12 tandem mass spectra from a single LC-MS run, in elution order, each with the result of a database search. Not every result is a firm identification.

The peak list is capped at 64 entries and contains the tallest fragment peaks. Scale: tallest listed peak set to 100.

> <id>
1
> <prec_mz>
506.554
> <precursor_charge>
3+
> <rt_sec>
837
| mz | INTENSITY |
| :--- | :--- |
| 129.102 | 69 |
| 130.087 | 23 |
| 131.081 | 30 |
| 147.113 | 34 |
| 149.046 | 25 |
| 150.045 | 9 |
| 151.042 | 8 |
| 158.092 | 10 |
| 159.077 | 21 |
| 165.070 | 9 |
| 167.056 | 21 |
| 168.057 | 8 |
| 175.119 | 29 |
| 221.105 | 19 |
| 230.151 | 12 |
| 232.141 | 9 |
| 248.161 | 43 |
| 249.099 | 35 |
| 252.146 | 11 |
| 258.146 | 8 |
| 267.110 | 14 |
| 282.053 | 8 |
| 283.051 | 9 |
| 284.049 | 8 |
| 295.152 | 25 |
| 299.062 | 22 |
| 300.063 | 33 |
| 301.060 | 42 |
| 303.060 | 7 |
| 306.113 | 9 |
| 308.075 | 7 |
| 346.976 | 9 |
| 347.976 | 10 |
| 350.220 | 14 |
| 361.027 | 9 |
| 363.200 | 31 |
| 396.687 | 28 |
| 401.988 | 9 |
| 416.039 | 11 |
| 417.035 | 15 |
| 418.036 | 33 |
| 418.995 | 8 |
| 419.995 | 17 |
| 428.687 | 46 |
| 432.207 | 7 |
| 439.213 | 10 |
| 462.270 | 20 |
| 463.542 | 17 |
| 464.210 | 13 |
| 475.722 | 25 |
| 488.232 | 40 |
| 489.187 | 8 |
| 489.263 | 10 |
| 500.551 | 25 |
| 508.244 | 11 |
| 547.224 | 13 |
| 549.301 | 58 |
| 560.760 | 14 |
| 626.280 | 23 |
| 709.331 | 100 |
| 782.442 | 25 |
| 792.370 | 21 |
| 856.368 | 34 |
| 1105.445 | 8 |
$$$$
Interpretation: EHMNEGREQMEK, probability 90%
Modified residues: none
Intensity explained: 21%
Protein: Apolipoprotein Ea (apoea, A0A8C4E134)
Organism: Dicentrarchus labrax
Labelled peaks: 129.102 is y1-18; 130.087 is y1-17; 147.113 is y1; 249.099 is b2-18; 258.146 is y2-18; 267.110 is b2; 439.213 is y7^2; 463.542 is y11^3; 500.551 is parent-18^3; 547.224 is b9-18^2; 560.760 is y9^2; 626.280 is y10^2

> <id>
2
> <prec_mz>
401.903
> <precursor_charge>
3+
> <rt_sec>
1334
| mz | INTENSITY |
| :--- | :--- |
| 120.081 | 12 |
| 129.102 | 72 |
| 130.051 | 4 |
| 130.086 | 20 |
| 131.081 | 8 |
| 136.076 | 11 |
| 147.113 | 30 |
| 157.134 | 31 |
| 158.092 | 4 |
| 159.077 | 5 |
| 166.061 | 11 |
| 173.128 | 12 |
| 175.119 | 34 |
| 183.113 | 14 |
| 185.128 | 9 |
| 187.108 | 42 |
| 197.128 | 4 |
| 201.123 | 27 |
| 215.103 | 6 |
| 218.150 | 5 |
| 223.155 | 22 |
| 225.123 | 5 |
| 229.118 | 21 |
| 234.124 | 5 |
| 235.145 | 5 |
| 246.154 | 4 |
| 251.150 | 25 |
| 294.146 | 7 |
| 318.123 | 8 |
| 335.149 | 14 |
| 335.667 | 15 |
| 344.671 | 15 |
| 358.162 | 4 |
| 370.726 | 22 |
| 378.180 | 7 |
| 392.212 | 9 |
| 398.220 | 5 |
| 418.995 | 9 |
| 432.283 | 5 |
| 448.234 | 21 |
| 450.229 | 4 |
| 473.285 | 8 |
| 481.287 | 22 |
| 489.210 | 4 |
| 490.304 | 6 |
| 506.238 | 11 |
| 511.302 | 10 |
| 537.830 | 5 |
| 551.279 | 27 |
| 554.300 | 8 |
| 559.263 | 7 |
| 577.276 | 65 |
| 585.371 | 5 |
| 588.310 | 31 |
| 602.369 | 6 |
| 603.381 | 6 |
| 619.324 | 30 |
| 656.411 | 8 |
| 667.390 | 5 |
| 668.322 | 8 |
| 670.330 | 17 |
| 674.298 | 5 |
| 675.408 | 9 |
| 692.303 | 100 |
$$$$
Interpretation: [Acetyl]-SLSAKDKSVVK, probability 90%
Modified residues: acetylation on the N-terminus
Intensity explained: 19%
Protein: Globin domain-containing protein (LOC127357144, A0A8P4KH56)
Organism: Dicentrarchus labrax
Labelled peaks: 129.102 is y1-18; 130.051 is b1; 130.086 is y1-17; 147.113 is y1; 173.128 is y3^2; 225.123 is b2-18; 432.283 is y4; 481.287 is y9^2; 537.830 is y10^2; 675.408 is y6

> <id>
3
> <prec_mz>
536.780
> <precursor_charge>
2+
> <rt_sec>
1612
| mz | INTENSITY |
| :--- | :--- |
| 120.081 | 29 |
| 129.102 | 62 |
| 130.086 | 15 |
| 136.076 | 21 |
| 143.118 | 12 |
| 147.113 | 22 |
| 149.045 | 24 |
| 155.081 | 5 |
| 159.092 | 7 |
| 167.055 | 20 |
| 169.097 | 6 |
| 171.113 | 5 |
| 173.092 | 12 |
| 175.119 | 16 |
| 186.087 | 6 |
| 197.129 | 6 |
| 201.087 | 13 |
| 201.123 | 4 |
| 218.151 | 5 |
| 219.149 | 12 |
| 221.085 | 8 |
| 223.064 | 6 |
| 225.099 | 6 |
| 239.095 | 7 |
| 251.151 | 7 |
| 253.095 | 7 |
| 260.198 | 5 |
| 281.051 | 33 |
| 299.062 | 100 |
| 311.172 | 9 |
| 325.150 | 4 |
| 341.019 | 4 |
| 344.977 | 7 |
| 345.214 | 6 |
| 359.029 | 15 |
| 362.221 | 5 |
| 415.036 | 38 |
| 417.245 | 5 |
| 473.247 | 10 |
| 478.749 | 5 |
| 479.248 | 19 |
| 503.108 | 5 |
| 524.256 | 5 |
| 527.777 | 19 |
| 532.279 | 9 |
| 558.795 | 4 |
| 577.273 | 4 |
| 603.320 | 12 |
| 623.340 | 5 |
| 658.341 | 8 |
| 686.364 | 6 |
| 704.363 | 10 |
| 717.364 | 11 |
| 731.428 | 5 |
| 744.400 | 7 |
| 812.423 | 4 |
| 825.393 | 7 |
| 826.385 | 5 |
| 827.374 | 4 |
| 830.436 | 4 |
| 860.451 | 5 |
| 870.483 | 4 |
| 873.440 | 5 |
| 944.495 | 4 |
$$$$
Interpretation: QGAVNAWQAK, probability 99%
Modified residues: none
Intensity explained: 24%
Protein: ferroxidase (f5, A0A8C4P120)
Organism: Dicentrarchus labrax
Labelled peaks: 129.102 is y1-18; 130.086 is y1-17; 147.113 is y1; 159.092 is Imm-W; 186.087 is b2; 201.123 is y2-17; 218.151 is y2; 524.256 is b6-17; 527.777 is parent-18^2; 532.279 is y4; 603.320 is y5; 717.364 is y6; 944.495 is y9

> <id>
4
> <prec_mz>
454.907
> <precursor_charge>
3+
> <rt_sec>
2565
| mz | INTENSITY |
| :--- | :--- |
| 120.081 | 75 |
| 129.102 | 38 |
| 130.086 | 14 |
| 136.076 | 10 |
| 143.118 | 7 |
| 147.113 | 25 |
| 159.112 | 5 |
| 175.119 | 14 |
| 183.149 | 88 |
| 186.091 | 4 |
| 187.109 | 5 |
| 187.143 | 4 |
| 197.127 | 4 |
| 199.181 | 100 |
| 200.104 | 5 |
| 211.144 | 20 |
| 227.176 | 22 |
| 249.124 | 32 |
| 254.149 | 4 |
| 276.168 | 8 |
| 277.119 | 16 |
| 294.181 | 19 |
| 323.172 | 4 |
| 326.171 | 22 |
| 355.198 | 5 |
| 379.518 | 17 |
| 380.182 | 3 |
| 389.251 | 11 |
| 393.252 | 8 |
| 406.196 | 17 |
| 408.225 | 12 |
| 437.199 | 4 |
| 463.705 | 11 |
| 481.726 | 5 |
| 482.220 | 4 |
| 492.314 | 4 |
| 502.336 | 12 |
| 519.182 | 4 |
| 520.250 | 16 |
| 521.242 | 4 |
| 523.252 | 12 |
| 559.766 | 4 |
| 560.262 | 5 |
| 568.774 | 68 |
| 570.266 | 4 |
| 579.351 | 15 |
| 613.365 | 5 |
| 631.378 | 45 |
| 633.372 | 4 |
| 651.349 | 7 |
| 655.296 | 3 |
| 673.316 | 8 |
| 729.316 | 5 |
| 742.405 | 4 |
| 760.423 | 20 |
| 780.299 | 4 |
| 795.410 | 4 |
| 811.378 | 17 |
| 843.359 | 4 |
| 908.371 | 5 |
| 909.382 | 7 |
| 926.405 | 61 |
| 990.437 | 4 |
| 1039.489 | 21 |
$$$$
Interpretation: LLPIDC[Carbamidomethyl]KDNFK, probability 99%
Modified residues: carbamidomethylation on C6
Intensity explained: 69%
Protein: Complement component 6, duplicate 2 (LOC127370008, A0A8C4NZE6)
Organism: Dicentrarchus labrax
Labelled peaks: 120.081 is Imm-F; 129.102 is y1-18; 130.086 is y1-17; 147.113 is y1; 183.149 is LP-28 internal; 199.181 is a2; 211.144 is LP internal; 227.176 is b2; 294.181 is y2; 326.171 is PID internal; 379.518 is y9^3; 406.196 is y6^2; 408.225 is y3; 463.705 is y7^2; 520.250 is y8^2; 523.252 is y4; 559.766 is y9-18^2; 560.262 is y9-17^2; 568.774 is y9^2; 651.349 is y5; 811.378 is y6; 909.382 is y7-17; 926.405 is y7; 1039.489 is y8

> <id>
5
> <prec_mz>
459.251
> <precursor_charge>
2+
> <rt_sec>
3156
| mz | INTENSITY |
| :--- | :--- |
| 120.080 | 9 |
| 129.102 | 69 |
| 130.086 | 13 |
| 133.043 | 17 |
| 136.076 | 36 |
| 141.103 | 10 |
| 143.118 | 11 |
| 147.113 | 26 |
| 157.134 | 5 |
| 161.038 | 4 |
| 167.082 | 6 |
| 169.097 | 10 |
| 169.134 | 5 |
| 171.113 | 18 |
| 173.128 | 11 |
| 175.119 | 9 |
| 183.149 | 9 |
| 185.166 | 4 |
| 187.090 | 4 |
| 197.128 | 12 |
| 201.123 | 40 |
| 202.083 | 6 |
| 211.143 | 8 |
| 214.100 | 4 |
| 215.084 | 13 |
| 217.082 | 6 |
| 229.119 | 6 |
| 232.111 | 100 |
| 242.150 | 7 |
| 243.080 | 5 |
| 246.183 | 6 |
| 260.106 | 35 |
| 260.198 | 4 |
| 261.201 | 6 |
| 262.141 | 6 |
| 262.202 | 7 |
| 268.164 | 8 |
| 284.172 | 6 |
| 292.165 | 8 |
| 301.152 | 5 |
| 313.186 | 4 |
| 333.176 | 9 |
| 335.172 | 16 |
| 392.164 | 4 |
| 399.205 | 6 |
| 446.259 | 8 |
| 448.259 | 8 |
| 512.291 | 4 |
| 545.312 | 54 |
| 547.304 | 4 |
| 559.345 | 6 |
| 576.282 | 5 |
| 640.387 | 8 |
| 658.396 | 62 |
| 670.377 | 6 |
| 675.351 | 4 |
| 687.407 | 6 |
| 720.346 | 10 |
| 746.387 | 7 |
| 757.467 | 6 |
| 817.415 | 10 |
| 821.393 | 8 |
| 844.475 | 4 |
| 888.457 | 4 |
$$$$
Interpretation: C[Carbamidomethyl]VLPLGMK, probability 99%
Modified residues: carbamidomethylation on C1
Intensity explained: 56%
Labelled peaks: 129.102 is y1-18; 130.086 is y1-17; 133.043 is a1; 143.118 is LG-28 internal; 147.113 is y1; 171.113 is LG internal; 183.149 is LP-28 internal; 211.143 is LP internal; 232.111 is a2; 260.106 is b2; 268.164 is PLG internal; 335.172 is y3; 399.205 is PLGM internal; 448.259 is y4; 545.312 is y5; 658.396 is y6; 757.467 is y7
Another precursor seems to contribute: DLQILADK/2 at m/z 458.26, with 229.119 is b2; 262.141 is y2; 333.176 is y3; 446.259 is y4; 559.345 is y5; 687.407 is y6

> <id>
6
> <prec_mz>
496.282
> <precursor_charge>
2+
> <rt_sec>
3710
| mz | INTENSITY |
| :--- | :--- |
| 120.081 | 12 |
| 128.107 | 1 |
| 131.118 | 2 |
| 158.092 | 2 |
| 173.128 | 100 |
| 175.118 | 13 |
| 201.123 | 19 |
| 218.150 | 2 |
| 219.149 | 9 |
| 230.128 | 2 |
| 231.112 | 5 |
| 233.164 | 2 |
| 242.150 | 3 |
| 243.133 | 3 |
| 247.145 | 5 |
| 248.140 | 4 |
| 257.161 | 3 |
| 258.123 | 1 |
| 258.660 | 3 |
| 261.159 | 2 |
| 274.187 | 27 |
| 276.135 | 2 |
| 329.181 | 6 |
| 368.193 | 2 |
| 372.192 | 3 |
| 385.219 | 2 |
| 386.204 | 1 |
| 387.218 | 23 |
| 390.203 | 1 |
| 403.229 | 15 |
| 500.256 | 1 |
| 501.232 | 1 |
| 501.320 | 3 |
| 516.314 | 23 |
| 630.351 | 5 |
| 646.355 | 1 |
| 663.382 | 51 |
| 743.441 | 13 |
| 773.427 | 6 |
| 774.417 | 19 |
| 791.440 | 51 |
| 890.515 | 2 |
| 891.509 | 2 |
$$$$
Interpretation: SLQFLEVR, probability 99%
Modified residues: none
Intensity explained: 88%
Protein: Complement C4B (Chido/Rodgers blood group) (LOC127366977, A0A8C4ES51)
Organism: Dicentrarchus labrax
Labelled peaks: 120.081 is Imm-F; 158.092 is y1-17; 173.128 is a2; 175.118 is y1; 201.123 is b2; 233.164 is FL-28 internal; 242.150 is LQ internal; 243.133 is LE internal; 248.140 is QF-28 internal; 257.161 is y2-17; 258.660 is y4^2; 261.159 is FL internal; 274.187 is y2; 276.135 is QF internal; 329.181 is b3; 372.192 is FLE-18 internal; 385.219 is y3-18; 386.204 is y3-17; 387.218 is y6-18^2; 390.203 is FLE internal; 403.229 is y3; 516.314 is y4; 646.355 is y5-17; 663.382 is y5; 773.427 is y6-18; 774.417 is y6-17; 791.440 is y6

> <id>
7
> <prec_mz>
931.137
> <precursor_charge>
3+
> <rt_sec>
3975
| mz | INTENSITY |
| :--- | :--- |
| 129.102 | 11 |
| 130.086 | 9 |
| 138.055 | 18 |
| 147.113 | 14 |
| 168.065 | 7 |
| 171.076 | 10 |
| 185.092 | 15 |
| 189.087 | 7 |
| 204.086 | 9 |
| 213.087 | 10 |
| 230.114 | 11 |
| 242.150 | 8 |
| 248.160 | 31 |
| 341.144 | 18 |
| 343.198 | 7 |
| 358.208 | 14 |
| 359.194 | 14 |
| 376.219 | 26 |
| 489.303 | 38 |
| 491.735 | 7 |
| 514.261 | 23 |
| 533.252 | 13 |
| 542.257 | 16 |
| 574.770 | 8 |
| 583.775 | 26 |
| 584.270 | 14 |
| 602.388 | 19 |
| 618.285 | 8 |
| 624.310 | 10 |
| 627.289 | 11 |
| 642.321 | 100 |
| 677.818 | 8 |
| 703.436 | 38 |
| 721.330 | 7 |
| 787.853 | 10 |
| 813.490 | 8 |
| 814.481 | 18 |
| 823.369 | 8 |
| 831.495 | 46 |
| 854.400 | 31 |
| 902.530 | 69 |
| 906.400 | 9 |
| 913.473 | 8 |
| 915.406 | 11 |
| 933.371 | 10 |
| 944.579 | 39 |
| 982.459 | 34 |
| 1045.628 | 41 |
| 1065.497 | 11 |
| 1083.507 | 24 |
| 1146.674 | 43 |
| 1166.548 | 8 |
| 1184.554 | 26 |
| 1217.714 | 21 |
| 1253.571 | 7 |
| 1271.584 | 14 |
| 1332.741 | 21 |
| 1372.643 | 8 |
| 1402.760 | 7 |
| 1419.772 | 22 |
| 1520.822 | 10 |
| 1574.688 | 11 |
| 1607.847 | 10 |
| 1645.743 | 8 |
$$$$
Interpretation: ERVEQPDQTTSTSDATTLQTLLQTK, probability 99%
Modified residues: none
Intensity explained: 85%
Protein: B30.2/SPRY domain-containing protein (si:ch211-14a17.10, A0A8P4GA14)
Organism: Dicentrarchus labrax
Labelled peaks: 129.102 is y1-18; 130.086 is y1-17; 147.113 is y1; 171.076 is TS-18 internal; 185.092 is PD-28 internal; 189.087 is TS internal; 213.087 is PD internal; 230.114 is QT internal; 242.150 is LQ internal; 248.160 is y2; 341.144 is QPD internal; 343.198 is TLQ internal; 358.208 is y3-18; 359.194 is y3-17; 376.219 is y3; 489.303 is y4; 491.735 is b8^2; 514.261 is b4; 533.252 is b9-18^2; 542.257 is b9^2; 583.775 is b10-18^2; 584.270 is b10-17^2; 602.388 is y5; 624.310 is b5-18; 627.289 is b11-18^2; 642.321 is b5; 677.818 is b12-18^2; 703.436 is y6; 721.330 is b13-18^2; 787.853 is b14^2; 813.490 is y7-18; 823.369 is b15^2; 831.495 is y7; 854.400 is b7; 915.406 is b17-18^2; 944.579 is y8; 982.459 is b8; 1045.628 is y9; 1065.497 is b9-18; 1083.507 is b9; 1146.674 is y10; 1166.548 is b10-18; 1184.554 is b10; 1217.714 is y11; 1253.571 is b11-18; 1271.584 is b11; 1332.741 is y12; 1372.643 is b12; 1419.772 is y13; 1520.822 is y14; 1574.688 is b14; 1607.847 is y15; 1645.743 is b15

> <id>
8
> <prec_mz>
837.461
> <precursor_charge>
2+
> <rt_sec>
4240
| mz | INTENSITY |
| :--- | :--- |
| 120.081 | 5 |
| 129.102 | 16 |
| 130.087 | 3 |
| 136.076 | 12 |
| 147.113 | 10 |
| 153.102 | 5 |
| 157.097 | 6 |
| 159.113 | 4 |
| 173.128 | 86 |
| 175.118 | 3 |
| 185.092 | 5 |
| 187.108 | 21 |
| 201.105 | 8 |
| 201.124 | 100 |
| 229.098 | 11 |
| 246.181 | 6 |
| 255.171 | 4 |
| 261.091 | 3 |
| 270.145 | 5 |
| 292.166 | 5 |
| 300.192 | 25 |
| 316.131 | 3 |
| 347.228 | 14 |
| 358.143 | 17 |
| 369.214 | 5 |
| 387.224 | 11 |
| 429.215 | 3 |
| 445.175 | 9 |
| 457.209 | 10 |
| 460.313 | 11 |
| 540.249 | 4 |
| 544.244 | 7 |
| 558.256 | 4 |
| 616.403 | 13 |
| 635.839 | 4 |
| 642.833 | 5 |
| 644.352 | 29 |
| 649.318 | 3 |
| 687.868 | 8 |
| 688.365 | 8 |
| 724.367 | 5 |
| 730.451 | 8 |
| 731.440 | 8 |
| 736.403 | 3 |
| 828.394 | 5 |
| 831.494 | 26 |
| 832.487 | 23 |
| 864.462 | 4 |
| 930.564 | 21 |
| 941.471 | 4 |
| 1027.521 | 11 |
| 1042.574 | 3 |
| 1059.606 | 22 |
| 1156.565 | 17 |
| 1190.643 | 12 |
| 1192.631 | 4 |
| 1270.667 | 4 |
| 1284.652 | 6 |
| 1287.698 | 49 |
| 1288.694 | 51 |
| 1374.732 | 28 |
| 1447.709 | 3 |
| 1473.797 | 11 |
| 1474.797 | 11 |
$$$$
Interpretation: TVVSPMEVTNGVITVK, probability 99%
Modified residues: none
Intensity explained: 80%
Labelled peaks: 129.102 is y1-18; 130.087 is y1-17; 147.113 is y1; 157.097 is GV internal; 159.113 is VS-28 internal; 173.128 is a2; 185.092 is SP internal; 187.108 is VS internal; 201.124 is b2; 246.181 is y2; 261.091 is ME internal; 300.192 is b3; 316.131 is SPM internal; 347.228 is y3; 358.143 is PME internal; 369.214 is b4-18; 387.224 is b4; 445.175 is SPME internal; 457.209 is PMEV internal; 460.313 is y4; 558.256 is PMEVT internal; 616.403 is y6; 635.839 is y12-17^2; 644.352 is y12^2; 687.868 is y13^2; 688.365 is y13^2+i; 730.451 is y7; 831.494 is y8; 930.564 is y9; 1042.574 is y10-17; 1059.606 is y10; 1190.643 is y11; 1270.667 is y12-17; 1287.698 is y12; 1288.694 is y12+i; 1374.732 is y13; 1473.797 is y14; 1474.797 is y14+i

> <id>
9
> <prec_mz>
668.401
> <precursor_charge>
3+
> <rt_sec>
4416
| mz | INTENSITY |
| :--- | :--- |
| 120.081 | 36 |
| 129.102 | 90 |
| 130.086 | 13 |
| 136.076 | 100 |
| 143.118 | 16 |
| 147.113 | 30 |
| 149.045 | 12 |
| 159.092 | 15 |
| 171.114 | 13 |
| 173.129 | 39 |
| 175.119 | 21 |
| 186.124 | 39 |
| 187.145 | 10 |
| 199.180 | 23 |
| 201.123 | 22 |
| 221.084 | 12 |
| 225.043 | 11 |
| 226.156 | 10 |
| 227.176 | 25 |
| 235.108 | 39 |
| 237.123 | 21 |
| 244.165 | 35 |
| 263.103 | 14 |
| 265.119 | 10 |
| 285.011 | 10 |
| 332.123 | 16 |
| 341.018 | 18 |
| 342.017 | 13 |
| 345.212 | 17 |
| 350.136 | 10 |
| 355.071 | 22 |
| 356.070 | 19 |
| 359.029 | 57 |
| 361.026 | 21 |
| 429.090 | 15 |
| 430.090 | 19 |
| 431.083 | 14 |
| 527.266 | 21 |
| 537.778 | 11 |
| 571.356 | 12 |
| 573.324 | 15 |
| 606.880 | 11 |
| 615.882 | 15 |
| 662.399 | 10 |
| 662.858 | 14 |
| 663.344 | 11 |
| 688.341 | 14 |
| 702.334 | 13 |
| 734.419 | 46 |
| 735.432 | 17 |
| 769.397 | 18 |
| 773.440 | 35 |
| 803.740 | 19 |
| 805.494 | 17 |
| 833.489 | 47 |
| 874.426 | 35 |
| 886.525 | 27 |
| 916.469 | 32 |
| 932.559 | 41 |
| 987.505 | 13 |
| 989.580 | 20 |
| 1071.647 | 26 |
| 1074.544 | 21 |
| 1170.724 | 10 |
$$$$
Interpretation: RITISYVVGKLSIIDTPK, probability 99%
Modified residues: none
Intensity explained: 44%
Protein: Alpha-2-macroglobulin (LOC127362165, A0A8P4G730)
Organism: Dicentrarchus labrax
Labelled peaks: 129.102 is y1-18; 130.086 is y1-17; 136.076 is Imm-Y; 147.113 is y1; 186.124 is b3^2; 226.156 is y2-18; 244.165 is y2; 345.212 is y3; 571.356 is b5; 573.324 is y5; 606.880 is b11-18^2; 615.882 is b11^2; 662.399 is parent-18^3; 734.419 is b6; 773.440 is y7; 805.494 is a7; 833.489 is b7; 886.525 is y8; 932.559 is b8; 989.580 is b9; 1071.647 is y10
Another precursor seems to contribute: DFSLWEHAGFK/2 at m/z 668.82, with 263.103 is b2; 350.136 is b3; 688.341 is y6; 874.426 is y7; 987.505 is y8; 1074.544 is y9

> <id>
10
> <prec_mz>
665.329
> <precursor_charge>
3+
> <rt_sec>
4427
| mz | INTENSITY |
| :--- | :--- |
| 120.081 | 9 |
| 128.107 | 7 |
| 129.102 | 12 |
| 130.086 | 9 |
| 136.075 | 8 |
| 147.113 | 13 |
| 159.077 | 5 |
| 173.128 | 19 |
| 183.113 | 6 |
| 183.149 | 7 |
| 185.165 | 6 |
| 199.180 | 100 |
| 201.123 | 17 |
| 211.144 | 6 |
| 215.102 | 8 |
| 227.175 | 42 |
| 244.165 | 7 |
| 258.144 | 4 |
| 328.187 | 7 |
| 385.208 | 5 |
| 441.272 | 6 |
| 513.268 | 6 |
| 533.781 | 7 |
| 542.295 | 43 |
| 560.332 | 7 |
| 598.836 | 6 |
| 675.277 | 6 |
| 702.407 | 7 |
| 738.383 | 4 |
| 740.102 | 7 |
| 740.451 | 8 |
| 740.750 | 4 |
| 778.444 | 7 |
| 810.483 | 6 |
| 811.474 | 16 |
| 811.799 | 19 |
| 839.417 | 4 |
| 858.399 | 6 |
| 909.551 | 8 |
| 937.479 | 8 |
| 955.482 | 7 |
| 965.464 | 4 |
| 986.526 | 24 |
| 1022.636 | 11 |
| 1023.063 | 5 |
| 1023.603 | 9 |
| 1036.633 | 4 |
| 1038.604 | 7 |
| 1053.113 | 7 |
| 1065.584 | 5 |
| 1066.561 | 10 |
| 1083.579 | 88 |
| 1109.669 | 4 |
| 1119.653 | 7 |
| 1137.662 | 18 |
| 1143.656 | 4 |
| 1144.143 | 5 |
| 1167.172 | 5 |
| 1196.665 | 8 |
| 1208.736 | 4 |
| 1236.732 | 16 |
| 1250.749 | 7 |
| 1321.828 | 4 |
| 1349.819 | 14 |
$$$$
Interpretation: DADKMNLQIAYNMEIPK, probability 90%
Modified residues: none
Intensity explained: 8%
Protein: Vitellogenin domain-containing protein (apobb.1, A0A8C4GX89)
Organism: Dicentrarchus labrax
Labelled peaks: 129.102 is y1-18; 130.086 is y1-17; 136.075 is Imm-Y; 147.113 is y1; 159.077 is a2; 244.165 is y2; 675.277 is b6; 965.464 is y8

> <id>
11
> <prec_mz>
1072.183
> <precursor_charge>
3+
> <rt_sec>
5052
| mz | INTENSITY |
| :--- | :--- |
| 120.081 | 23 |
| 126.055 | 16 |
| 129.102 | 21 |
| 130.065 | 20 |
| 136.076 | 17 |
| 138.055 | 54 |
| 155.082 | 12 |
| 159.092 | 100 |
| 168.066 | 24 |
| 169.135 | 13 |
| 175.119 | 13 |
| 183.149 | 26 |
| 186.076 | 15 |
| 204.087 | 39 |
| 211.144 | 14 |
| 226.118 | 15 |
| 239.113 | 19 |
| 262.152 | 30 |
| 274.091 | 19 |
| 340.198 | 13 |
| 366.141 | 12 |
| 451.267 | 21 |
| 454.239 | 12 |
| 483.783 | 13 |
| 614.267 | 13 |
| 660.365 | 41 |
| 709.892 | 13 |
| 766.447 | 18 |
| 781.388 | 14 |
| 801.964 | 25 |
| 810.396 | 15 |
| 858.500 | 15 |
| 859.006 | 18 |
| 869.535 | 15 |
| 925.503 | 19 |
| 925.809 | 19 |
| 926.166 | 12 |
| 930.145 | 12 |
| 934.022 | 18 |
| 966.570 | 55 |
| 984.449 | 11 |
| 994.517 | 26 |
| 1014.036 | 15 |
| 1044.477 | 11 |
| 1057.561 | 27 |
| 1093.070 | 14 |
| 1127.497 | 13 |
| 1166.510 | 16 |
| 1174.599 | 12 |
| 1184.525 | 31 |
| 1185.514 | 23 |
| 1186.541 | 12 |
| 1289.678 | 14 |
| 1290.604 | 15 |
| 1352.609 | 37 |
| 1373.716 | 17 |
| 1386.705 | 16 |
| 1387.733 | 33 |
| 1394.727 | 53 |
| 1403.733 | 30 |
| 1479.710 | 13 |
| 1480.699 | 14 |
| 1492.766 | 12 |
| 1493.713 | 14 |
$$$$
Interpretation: LDKWSNHLPIC[Carbamidomethyl]DPFSC[Carbamidomethyl]DYPPADGGLIVK, probability 60%
Labelled peaks: 120.081 is Imm-F; 129.102 is y1-18; 136.076 is Imm-Y; 159.092 is Imm-W; 483.783 is y10^2; 966.570 is y10; 994.517 is b8; 1479.710 is b12; 1493.713 is y26^2

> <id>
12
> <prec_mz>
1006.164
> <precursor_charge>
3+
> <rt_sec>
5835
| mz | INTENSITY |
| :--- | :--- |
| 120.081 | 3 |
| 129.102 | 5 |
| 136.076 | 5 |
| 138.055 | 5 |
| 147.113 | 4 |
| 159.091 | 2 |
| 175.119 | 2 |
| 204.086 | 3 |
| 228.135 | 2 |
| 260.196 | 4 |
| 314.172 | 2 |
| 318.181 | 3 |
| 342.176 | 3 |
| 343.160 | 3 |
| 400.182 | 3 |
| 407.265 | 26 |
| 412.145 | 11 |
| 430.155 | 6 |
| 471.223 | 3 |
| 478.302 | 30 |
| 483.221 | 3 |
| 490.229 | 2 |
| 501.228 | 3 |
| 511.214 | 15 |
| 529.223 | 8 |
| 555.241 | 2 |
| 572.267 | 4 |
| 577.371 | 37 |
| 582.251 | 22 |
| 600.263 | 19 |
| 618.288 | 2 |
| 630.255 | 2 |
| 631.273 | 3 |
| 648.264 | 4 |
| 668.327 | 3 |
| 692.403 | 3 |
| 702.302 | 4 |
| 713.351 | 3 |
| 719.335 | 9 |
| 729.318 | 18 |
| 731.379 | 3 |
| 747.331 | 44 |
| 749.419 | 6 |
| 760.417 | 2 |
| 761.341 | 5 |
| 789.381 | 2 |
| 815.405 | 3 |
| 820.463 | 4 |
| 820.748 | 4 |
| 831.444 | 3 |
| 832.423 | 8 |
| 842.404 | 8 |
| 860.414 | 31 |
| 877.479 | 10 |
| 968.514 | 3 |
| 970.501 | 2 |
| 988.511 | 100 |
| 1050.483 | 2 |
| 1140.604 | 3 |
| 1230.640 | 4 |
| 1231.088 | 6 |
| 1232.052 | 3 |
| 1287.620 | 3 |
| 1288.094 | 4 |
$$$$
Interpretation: [Acetyl]-GLTQDPNFQKLQDWYTAHALNLNMR, probability 90%
Modified residues: acetylation on the N-terminus
Intensity explained: 5%
Labelled peaks: 120.081 is Imm-F; 136.076 is Imm-Y; 159.091 is Imm-W; 175.119 is y1; 314.172 is b3; 760.417 is y6; 831.444 is y7; 968.514 is y8; 1140.604 is y10; 1230.640 is y20^2

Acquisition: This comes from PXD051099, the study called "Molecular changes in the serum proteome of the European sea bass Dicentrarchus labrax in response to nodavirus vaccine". Species of origin: Dicentrarchus labrax. Serum proteins run briefly into SDS-PAGE, excised as a single band, trypsin digested; peptides separated by reverse-phase nanoLC (Vanquish Neo) and analysed label-free on an Orbitrap Exploris 480. Sample conditions: material: blood serum. Proteins were digested with trypsin. Acquisition instrument: Orbitrap Exploris 480.